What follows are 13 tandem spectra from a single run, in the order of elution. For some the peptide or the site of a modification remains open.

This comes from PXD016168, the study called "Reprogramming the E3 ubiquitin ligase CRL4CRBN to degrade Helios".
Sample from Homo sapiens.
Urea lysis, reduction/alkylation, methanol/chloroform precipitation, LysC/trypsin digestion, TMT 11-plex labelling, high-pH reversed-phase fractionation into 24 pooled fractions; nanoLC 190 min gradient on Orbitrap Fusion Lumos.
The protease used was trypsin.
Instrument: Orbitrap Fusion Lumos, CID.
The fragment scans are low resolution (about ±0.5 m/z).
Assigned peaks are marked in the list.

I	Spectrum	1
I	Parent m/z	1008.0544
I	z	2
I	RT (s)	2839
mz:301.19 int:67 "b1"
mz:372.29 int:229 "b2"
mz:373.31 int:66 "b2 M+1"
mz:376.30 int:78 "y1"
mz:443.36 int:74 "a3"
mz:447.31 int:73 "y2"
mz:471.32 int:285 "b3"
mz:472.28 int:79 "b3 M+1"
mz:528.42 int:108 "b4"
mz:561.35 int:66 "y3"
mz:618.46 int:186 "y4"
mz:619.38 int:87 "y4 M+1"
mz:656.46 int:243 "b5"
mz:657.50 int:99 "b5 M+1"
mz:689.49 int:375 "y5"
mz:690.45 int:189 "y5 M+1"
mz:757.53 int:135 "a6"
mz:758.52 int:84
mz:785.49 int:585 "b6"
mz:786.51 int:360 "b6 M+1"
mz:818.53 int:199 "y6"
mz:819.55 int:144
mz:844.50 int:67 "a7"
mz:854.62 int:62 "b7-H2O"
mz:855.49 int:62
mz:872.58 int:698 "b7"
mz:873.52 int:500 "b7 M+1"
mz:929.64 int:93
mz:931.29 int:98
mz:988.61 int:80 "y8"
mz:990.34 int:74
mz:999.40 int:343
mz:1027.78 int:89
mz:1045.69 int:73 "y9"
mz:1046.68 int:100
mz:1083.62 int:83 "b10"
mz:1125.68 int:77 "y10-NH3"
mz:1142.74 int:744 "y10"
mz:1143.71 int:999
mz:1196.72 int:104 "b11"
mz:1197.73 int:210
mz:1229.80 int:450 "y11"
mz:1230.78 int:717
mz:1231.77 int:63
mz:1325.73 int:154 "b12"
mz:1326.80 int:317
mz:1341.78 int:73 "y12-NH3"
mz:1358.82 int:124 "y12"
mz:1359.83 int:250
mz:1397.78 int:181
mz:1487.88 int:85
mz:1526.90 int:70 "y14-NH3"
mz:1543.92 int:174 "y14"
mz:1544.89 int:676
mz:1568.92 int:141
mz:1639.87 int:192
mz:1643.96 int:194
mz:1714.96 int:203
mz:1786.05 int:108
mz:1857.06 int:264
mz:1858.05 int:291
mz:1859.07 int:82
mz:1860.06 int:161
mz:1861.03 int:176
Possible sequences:
* (+229.16)-AAVGQESPGGLEAGNAK(+229.16) isolated at M+1 - 0.98
Mods: a TMT 6/10/11-plex tag on the N-terminus and a TMT 6/10/11-plex tag on K17; Elemental formula: C80[13C]8H146N22[15N]2O29; Share of listed intensity explained: 53%; Order not fixed by the main ion series: none

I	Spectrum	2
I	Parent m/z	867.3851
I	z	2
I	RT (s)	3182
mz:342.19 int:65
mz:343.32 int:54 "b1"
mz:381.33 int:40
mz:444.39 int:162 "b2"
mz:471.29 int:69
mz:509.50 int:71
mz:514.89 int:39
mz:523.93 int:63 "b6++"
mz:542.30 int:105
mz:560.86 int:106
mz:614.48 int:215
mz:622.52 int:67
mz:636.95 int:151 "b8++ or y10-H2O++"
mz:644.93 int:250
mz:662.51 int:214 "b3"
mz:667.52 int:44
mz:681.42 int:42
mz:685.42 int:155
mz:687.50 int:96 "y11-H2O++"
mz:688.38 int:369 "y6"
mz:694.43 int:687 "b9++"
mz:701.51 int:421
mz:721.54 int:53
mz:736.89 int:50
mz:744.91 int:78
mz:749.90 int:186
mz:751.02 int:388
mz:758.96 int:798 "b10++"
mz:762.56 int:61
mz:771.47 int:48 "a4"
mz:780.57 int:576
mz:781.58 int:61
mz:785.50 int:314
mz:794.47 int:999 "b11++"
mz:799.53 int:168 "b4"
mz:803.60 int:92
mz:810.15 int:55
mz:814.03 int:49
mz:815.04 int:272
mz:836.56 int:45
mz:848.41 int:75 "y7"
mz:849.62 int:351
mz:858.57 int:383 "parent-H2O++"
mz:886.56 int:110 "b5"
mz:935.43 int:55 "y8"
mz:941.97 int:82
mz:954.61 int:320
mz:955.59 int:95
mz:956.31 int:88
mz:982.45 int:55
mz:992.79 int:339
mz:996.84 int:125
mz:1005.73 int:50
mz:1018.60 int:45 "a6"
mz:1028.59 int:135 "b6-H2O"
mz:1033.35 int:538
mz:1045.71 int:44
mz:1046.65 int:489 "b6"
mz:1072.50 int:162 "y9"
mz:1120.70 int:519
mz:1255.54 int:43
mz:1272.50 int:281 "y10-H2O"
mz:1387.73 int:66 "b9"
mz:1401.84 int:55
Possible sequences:
* (+229.16)-LTW(+31.99)HSC(+57.02)PEDEAQ - 0.90
Mods: a TMT 6/10/11-plex tag on the N-terminus, dioxidation on W3 and carbamidomethylation on C6; Elemental formula: C70[13C]4H109N18[15N]O27S; Share of listed intensity explained: 46%; Order not fixed by the main ion series: P7-D9

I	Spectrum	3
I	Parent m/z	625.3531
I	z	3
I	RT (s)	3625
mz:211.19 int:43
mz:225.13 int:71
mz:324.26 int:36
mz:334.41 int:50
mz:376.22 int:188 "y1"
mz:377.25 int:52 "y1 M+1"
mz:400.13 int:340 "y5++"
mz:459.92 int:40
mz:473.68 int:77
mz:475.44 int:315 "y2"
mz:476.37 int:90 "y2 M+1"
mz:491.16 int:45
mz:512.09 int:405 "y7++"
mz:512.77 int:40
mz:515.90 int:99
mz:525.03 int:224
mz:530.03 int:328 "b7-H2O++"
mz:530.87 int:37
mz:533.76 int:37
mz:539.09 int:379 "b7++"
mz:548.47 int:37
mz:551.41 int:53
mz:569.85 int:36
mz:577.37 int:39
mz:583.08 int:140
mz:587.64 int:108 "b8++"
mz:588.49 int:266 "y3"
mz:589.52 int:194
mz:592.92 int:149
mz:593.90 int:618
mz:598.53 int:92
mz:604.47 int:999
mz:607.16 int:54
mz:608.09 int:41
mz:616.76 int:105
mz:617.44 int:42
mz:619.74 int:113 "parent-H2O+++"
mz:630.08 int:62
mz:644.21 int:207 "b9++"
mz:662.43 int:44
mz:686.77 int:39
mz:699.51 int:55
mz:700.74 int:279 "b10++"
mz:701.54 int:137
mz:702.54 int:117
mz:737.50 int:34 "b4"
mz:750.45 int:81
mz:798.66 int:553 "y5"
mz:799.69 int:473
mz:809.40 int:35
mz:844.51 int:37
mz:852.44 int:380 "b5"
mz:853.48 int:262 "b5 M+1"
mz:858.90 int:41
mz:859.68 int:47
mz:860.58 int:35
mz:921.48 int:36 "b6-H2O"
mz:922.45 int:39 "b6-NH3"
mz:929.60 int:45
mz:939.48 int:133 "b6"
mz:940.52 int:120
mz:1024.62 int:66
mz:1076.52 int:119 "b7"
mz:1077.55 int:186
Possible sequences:
* (+229.16)-NETYN(+0.98)SHPLLVK(+229.16) - 0.98
Mods: a TMT 6/10/11-plex tag on the N-terminus, deamidation on N5 and a TMT 6/10/11-plex tag on K12; Elemental formula: C79[13C]8H138N18[15N]2O25; Share of listed intensity explained: 48%; Order not fixed by the main ion series: N1-Y4

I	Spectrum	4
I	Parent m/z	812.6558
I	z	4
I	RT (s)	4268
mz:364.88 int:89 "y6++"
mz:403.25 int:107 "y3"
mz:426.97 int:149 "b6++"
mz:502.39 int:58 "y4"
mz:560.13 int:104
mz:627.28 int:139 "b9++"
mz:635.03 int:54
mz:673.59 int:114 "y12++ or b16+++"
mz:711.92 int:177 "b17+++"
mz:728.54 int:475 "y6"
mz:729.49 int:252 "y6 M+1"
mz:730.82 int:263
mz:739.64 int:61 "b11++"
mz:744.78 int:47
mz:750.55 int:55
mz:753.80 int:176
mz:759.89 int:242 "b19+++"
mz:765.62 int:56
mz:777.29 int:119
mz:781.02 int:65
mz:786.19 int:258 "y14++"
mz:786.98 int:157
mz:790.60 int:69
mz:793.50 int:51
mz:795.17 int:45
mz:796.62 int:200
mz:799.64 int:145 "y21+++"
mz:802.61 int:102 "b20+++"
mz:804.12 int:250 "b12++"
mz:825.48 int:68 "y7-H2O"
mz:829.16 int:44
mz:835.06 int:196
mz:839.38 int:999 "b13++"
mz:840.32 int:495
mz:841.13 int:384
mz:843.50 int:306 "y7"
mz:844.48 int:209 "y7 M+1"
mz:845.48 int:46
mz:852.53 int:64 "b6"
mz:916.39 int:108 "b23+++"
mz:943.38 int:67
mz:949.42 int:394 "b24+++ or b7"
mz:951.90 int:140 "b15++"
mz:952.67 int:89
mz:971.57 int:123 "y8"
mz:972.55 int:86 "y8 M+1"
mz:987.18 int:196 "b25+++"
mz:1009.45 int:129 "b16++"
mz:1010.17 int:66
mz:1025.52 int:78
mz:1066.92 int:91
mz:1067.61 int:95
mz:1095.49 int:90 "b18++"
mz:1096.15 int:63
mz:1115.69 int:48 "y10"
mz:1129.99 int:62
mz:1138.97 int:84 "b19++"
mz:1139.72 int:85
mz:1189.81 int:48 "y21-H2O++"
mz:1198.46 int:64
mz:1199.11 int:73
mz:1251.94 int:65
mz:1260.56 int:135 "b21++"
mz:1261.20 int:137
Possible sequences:
* (+229.16)-VHGSLEPFRPQQ(+0.98)APQDDGSQDPEVLDR - 0.40
* (+229.16)-VHGSLEPFRPQ(+0.98)QAPQDDGSQDPEVLDR - 0.40

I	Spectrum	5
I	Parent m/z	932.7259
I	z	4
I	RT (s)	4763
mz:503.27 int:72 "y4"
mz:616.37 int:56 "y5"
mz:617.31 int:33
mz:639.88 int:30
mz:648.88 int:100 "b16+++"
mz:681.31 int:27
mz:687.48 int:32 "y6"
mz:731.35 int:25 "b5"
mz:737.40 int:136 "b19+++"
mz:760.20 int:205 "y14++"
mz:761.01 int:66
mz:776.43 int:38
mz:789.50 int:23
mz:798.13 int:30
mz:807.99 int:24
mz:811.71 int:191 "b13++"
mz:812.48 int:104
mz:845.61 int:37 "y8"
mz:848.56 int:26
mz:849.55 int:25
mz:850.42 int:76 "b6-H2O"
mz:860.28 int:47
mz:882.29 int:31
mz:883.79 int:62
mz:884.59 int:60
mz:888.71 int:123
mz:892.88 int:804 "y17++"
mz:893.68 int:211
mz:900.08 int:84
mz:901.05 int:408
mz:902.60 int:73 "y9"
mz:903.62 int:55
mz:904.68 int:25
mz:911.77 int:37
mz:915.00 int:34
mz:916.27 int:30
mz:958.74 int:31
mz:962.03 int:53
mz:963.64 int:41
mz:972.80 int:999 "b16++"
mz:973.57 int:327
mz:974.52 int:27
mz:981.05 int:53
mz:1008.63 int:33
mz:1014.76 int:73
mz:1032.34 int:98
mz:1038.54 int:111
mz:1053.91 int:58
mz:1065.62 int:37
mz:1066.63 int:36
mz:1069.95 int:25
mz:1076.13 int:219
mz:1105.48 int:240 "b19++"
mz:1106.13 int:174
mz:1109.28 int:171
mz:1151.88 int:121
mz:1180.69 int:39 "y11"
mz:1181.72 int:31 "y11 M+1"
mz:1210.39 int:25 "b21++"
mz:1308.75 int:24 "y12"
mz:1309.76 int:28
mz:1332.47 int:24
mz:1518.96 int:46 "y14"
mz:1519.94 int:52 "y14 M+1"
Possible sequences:
* (+229.16)-EDTGVHSQTHTQAPPQPPAPLQDYGGTAIVQTR isolated at M+1 - 0.55
* (+229.16)-EDTGVHSQ(+0.98)THTQAPPQPPAPLQDYGGTAIVQTR - 0.20
* (+229.16)-EDTGVHSQTHTQ(+0.98)APPQPPAPLQDYGGTAIVQTR - 0.15
Either deamidation, or the instrument picked a heavier isotope.

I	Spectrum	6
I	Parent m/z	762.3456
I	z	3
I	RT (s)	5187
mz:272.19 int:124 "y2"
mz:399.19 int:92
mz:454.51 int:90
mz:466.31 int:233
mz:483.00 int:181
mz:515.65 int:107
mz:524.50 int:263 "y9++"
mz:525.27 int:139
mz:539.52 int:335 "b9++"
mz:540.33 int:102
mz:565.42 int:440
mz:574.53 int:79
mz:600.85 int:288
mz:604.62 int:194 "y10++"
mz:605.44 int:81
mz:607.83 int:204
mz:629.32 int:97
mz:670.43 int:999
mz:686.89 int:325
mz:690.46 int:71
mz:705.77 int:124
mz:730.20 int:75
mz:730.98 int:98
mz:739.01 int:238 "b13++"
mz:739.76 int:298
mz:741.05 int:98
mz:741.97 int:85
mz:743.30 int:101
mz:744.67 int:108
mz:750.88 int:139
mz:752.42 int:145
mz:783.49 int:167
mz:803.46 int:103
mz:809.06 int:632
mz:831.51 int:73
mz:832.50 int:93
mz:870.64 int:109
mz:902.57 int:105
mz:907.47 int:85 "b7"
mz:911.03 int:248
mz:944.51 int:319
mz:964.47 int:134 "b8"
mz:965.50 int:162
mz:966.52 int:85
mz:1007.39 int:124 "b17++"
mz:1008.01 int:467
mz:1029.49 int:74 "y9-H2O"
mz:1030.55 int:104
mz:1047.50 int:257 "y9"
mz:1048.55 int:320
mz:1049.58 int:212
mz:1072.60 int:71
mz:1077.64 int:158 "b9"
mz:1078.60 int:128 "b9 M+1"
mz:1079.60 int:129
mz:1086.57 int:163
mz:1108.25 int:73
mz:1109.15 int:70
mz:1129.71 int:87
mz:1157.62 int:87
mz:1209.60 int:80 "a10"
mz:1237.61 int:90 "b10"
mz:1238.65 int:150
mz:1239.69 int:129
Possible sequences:
* (+229.16)-SGAMEMAGLC(+57.02)PAAC(+57.02)M(+15.99)QTPR isolated at M+1 - 0.60

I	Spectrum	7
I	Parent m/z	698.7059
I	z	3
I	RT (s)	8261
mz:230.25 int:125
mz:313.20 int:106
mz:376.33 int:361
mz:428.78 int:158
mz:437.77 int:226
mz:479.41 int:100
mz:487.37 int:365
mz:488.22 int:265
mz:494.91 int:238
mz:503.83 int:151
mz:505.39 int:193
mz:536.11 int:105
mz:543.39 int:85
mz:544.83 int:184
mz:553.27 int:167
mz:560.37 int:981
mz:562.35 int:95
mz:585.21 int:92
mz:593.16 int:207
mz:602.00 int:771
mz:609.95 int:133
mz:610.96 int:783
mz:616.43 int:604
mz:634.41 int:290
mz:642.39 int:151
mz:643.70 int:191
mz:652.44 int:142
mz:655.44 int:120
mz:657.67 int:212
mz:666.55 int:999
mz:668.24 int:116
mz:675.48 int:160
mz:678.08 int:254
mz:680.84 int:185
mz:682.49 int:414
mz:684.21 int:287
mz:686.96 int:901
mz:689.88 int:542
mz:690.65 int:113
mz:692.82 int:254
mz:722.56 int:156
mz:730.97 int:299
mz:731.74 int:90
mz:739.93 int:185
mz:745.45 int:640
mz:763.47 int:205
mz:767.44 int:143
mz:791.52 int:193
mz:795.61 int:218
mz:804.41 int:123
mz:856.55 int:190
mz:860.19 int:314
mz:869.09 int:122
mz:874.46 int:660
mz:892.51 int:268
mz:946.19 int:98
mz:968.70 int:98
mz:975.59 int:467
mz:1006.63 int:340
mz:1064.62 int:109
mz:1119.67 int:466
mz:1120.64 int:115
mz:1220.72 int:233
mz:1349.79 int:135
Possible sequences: no confident match

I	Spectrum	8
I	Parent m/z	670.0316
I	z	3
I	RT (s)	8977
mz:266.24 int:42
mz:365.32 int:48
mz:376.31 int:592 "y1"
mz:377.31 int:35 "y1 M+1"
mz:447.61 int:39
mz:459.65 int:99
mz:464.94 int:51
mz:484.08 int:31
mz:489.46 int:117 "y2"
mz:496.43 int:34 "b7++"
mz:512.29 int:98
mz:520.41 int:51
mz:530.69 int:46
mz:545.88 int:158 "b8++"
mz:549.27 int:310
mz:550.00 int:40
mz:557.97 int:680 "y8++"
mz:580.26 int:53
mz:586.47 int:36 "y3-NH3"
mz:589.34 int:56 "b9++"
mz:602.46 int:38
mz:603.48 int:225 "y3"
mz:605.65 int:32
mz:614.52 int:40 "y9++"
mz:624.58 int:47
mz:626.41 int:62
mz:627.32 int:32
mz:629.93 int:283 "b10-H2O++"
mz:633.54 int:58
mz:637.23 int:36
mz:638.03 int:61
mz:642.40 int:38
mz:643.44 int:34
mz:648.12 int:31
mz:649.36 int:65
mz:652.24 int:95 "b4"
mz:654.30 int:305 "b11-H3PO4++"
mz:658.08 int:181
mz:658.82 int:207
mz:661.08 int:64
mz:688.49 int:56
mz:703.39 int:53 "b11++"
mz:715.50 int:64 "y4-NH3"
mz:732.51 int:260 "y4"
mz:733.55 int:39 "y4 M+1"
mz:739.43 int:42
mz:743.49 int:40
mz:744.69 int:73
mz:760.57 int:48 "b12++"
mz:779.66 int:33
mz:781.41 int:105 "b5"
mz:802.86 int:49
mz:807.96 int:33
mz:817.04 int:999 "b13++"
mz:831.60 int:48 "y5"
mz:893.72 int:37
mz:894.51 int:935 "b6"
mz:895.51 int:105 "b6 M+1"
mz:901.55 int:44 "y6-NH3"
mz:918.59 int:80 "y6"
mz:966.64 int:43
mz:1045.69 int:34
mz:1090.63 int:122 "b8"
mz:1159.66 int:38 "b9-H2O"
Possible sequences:
* (+229.16)-ASS(+79.97)PELPVSVENIK(+229.16) - 0.75
* (+229.16)-AS(+79.97)SPELPVSVENIK(+229.16) - 0.25
Too few site-determining ions to place the modification firmly.

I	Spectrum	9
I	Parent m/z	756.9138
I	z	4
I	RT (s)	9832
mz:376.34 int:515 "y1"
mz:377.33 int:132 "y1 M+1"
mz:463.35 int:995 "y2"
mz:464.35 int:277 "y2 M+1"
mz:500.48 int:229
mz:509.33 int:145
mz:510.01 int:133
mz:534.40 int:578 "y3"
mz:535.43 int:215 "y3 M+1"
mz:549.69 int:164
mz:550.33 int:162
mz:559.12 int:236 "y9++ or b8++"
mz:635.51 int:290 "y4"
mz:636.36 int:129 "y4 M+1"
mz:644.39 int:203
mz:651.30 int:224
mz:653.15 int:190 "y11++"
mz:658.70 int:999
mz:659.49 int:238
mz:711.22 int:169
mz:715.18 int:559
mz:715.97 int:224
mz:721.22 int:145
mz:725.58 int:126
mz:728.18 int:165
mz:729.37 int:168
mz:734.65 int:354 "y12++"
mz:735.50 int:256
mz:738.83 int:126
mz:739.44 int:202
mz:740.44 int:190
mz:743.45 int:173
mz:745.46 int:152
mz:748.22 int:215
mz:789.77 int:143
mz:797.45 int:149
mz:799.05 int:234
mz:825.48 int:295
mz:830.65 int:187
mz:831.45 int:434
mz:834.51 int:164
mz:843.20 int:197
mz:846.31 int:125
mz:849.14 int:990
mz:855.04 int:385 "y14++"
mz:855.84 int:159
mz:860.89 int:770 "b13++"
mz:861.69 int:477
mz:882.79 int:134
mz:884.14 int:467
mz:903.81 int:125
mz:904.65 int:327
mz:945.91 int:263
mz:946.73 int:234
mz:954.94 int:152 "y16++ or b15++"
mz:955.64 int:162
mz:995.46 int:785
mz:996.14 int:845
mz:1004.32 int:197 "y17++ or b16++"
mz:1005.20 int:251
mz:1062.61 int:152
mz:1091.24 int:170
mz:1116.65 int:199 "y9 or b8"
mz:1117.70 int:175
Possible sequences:
* (+229.16)-LQESTQTVQALQYSTVDGPLTASK(+229.16) isolated at M+1 - 0.90
Mods: a TMT 6/10/11-plex tag on the N-terminus and a TMT 6/10/11-plex tag on K24; Elemental formula: C126[13C]8H221N31[15N]2O45; Share of listed intensity explained: 30%; Order not fixed by the main ion series: L1-A10, L11-Q12, S14-L20

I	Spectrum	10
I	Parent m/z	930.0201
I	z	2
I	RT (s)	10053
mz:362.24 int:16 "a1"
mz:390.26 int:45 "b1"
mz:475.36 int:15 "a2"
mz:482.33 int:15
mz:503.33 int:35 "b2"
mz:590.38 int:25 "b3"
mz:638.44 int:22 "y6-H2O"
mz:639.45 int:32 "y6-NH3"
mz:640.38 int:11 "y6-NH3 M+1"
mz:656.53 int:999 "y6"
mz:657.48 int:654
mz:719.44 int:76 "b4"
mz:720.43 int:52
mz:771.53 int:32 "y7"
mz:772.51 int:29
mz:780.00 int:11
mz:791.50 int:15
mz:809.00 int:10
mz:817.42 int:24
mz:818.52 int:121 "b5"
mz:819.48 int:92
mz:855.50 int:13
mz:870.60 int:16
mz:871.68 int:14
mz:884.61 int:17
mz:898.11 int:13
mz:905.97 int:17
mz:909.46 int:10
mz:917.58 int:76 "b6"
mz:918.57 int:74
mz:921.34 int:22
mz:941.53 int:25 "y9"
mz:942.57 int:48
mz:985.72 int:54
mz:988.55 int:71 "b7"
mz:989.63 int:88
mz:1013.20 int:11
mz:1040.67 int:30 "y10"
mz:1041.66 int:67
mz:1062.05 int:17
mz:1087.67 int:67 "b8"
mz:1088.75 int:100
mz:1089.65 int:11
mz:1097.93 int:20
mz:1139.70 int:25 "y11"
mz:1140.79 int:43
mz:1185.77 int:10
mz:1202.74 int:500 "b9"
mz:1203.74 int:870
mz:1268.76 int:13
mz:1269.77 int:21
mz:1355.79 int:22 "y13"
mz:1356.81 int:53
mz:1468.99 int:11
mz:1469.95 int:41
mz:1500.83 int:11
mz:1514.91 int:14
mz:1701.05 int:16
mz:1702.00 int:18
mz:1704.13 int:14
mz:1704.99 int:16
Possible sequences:
* (+229.16)-C(+57.02)LSEVVAVDPSILAR isolated at M+1 - 0.99
Mods: a TMT 6/10/11-plex tag on the N-terminus and carbamidomethylation on C1; Elemental formula: C78[13C]4H141N20[15N]O25S; Share of listed intensity explained: 46%; Order not fixed by the main ion series: P10-R15

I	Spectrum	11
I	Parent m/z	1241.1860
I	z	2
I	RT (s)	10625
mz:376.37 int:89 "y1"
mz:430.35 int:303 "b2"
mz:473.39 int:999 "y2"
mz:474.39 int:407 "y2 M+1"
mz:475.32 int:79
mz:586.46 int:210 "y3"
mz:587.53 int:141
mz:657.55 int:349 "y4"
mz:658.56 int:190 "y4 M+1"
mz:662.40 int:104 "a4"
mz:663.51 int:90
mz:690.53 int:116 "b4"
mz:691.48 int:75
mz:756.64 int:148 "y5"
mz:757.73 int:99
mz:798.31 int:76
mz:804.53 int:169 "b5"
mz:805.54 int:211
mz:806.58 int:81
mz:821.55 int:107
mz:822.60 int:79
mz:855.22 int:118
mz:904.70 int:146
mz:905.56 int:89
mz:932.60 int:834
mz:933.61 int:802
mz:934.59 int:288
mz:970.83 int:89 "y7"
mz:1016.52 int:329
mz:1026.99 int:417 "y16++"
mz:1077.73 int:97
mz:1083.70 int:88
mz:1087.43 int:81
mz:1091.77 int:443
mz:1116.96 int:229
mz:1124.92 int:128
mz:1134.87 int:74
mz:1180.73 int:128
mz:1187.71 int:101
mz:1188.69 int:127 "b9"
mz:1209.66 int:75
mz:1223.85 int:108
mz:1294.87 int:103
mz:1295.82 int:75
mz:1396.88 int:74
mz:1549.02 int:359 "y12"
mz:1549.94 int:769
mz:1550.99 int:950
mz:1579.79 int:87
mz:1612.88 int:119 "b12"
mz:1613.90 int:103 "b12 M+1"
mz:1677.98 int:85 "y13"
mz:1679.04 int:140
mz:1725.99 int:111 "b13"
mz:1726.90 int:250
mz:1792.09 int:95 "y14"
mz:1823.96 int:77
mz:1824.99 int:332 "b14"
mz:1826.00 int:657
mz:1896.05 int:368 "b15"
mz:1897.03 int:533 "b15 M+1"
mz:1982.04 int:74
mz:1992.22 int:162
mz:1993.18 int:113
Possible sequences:
* (+229.16)-SLPYNQ(+0.98)PGTC(+57.02)YTLVALPK(+229.16) - 0.50
* (+229.16)-SLPYN(+0.98)QPGTC(+57.02)YTLVALPK(+229.16) - 0.40

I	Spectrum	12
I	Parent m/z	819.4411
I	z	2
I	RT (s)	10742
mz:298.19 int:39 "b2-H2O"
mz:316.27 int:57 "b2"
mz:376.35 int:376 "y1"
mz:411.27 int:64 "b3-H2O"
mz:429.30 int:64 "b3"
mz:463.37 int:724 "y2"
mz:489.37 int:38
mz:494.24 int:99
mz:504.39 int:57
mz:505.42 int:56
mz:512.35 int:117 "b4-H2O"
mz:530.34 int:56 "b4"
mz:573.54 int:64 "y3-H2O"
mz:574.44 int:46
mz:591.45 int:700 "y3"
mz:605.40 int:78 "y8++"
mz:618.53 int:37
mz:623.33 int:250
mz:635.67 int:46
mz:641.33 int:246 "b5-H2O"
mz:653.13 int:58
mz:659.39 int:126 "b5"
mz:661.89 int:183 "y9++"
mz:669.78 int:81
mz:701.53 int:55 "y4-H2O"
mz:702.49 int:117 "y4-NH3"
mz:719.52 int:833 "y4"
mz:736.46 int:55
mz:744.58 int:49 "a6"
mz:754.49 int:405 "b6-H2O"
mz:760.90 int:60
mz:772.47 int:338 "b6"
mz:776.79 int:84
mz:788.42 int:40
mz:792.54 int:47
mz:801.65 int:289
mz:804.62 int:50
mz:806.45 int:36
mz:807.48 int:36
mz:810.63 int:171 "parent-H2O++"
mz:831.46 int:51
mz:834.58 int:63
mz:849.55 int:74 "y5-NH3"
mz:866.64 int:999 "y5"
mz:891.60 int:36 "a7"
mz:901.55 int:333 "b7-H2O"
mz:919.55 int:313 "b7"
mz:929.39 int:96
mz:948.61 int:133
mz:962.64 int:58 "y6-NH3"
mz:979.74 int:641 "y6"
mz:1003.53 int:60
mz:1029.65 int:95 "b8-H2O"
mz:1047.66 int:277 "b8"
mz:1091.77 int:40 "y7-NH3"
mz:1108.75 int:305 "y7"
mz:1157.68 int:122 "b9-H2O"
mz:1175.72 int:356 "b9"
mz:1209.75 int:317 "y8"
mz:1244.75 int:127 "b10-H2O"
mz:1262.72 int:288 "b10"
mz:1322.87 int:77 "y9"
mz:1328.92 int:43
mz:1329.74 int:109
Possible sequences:
* EWLTELFQQSK(+229.16) - 0.99
Mods: a TMT 6/10/11-plex tag on K11; Elemental formula: C73[13C]4H117N16[15N]O22; Share of listed intensity explained: 82%; Order not fixed by the main ion series: E1-W2

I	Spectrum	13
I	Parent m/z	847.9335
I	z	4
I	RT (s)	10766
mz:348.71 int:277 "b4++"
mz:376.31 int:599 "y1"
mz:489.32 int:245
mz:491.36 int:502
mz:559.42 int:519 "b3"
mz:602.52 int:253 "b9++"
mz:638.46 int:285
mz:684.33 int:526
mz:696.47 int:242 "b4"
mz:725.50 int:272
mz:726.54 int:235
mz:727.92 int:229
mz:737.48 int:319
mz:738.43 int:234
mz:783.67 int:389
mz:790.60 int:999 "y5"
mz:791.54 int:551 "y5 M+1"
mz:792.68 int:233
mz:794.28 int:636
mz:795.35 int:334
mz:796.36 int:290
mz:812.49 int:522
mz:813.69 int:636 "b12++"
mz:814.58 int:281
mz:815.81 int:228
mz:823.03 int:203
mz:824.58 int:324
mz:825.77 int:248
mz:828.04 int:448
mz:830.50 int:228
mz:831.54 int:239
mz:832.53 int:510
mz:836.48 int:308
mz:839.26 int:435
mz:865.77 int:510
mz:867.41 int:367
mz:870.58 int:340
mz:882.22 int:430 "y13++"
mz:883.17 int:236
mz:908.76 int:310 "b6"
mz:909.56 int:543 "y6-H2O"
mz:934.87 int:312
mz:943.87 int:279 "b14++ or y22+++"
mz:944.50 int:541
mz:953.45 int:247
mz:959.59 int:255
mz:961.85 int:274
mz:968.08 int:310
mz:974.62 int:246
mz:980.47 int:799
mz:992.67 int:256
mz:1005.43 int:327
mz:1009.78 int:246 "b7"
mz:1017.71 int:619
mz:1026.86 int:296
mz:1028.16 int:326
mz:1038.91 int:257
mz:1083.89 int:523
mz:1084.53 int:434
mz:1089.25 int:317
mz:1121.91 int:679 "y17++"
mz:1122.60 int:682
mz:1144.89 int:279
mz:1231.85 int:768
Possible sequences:
* (+229.16)-TLDHVLTHGC(+57.02)FDIFTTEEDHPFAVK(+229.16) isolated at M+1 - 0.99
Mods: a TMT 6/10/11-plex tag on the N-terminus, carbamidomethylation on C10 and a TMT 6/10/11-plex tag on K25; Elemental formula: C148[13C]8H233N35[15N]2O45S; Share of listed intensity explained: 26%; Order not fixed by the main ion series: T1-D3, V5-L6, C10-D12, I13-H20, P21-V24